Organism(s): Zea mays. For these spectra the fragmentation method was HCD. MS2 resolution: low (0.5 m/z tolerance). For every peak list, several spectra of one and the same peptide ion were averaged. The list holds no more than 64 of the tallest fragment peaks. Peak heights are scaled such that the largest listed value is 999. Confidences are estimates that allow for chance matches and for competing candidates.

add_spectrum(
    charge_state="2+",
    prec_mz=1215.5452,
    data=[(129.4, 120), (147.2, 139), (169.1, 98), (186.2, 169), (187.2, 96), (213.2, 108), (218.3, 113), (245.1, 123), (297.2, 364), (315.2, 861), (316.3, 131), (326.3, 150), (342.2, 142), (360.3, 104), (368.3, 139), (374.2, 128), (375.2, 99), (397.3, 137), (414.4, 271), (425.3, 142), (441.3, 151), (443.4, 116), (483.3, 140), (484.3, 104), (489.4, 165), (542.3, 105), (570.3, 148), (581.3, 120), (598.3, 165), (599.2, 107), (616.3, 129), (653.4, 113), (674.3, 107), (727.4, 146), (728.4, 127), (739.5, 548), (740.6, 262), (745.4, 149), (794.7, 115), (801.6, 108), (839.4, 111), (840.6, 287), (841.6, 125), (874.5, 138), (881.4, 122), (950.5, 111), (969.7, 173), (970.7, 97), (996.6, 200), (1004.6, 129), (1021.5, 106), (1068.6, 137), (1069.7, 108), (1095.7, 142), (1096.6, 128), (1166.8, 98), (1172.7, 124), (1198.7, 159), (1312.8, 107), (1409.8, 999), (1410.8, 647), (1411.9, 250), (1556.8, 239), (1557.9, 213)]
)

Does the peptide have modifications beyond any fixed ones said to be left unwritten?
No modification to report.

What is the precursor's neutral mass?
(m/z − 1.00728) × 2 = 2429.076 Da.

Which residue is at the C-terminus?
That is lysine (K).

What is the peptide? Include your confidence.
EANADDEEFPDEVETPLDVPAK
Estimated probability: 0.99

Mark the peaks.
y1 147.2 | y2 218.3 | b3-H2O 297.2 | y3 or b3 315.2 | b4-H2O 368.3 | y4-NH3 397.3 | y4 414.4 | b5-H2O 483.3 | b6-H2O 598.3 | b6 616.3 | b7-H2O 727.4 | y7 739.5 | y7+i 740.6 | b7 745.4 | y8 840.6 | y8+i 841.6 | b8 874.5 | y9 969.7 | y9+i 970.7 | b9-NH3 1004.6 | b9 1021.5 | y10 1068.6 | y10+i 1069.7 | y12 1312.8 | y13 1409.8 | y13+i 1410.8 | y14 1556.8 | y14+i 1557.9

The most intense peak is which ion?
m/z 1409.8 is y13: the last 13 residues (PDEVETPLDVPAK), charge 1+.

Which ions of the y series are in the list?
y1, y2, y4, y7, y8, y9, y10, y12, y13 and y14.

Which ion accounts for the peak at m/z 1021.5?
At m/z 1021.5: b9, corresponding to the first 9 residues (EANADDEEF), charge 1+.